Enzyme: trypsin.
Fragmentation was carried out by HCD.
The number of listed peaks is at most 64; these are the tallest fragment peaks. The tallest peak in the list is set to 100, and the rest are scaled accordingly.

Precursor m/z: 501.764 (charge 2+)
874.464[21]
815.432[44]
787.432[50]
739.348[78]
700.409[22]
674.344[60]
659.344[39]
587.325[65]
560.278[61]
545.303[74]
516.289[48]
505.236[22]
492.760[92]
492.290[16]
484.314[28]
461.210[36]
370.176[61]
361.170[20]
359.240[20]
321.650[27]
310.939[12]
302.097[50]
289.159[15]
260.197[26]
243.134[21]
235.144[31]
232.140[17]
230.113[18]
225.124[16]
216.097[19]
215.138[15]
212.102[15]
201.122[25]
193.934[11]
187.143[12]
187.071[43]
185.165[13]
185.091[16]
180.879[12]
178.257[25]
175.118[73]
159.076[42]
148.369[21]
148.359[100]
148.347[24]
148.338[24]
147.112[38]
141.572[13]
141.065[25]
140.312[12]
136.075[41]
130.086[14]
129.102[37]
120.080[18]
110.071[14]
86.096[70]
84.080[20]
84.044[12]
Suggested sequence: QSLEGEAIR
Confidence: almost certain, 99%
Other candidates: nothing close
Modifications: none | Formula: C41H71N13O16 | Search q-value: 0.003 | Observed mass: 1001.513 Da | Order taken from the database: G5-E6, A7-I8
Interpreted peaks: 84.044 = Imm-E-H2O; 86.096 = Imm-L/I; 175.118 = y1; 216.097 = b2; 359.240 = y3; 492.760 = parent-H2O(2+); 545.303 = y5; 674.344 = y6; 787.432 = y7; 874.464 = y8